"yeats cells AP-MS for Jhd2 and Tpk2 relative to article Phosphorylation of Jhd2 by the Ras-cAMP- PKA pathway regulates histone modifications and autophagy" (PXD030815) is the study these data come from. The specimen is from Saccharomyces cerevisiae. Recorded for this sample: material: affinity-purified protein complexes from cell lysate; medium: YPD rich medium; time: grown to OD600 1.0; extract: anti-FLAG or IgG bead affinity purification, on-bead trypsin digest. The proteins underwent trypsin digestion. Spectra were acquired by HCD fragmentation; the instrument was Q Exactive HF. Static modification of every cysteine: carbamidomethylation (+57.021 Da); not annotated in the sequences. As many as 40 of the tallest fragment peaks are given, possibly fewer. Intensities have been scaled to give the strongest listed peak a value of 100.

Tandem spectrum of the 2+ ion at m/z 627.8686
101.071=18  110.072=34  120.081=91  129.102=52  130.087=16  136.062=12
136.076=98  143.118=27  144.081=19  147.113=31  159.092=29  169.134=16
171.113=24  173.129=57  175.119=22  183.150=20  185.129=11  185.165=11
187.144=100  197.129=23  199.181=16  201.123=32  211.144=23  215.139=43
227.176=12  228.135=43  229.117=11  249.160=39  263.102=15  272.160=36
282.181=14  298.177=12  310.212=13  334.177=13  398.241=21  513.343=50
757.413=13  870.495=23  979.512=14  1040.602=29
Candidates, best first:
1. TLGIIEDPVGIK (0.99)
Elemental formula: C57H99N13O18
Theoretical neutral mass: 1253.7231 Da
Mass error: -0.4 ppm
Explained intensity: 35%
Species: Saccharomyces cerevisiae
Measured neutral mass: 1253.723 Da
Peak annotations: y1-H2O at 129.10; y1-NH3 at 130.09; y1 at 147.11; a2 at 187.14; b2-H2O at 197.13; b2 at 215.14; b3 at 272.16; y5 at 513.34; y7 at 757.41; y8 at 870.50; y10 at 1040.60